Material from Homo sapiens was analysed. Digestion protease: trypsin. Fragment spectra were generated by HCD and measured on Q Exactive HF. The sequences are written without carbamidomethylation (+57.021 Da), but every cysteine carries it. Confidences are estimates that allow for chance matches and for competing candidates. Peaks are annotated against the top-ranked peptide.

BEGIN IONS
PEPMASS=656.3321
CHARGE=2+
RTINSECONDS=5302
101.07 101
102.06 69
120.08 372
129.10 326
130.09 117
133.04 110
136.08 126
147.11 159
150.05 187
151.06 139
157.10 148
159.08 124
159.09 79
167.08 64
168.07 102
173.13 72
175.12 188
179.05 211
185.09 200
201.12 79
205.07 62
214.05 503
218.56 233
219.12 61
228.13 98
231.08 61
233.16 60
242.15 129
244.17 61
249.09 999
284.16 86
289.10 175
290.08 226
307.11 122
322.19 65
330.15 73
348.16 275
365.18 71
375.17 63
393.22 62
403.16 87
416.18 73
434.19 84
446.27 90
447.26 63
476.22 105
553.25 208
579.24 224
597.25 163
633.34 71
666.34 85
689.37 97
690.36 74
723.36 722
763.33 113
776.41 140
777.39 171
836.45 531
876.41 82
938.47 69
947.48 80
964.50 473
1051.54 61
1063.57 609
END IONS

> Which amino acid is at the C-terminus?
Arginine, symbol R.

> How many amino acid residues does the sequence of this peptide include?
Residues: 11.

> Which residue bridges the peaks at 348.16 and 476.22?
The residue matching the gap of 128.06 is glutamine (Q), residue mass 128.06.

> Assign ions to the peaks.
175.12: y(1) +R, 322.19: y(2) +F, 393.22: y(3) +A, 553.25: y(4) +C, 666.34: y(5) +I, 723.36: y(6) +G, 836.45: y(7) +L, 964.50: y(8) +Q, 1063.57: y(9) +V, 249.09: b(2) +TM(+15.99), 348.16: b(3) +V, 476.22: b(4) +Q, 947.48: y(8)-NH3, 185.09: b(2)-CH4SO, 231.08: b(2)-H2O, 284.16: b(3)-CH4SO, 330.15: b(3)-H2O, 228.13: internal-VQ, 242.15: internal-QL, 101.07: imm(Q), 120.08: imm(F), 133.04: imm(C(cam))

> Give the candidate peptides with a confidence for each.
TM(+15.99)VQLGICAFR (99%)

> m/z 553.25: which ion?
What appears at m/z 553.25 is y(4), namely the last 4 residues (CAFR), charge 1+.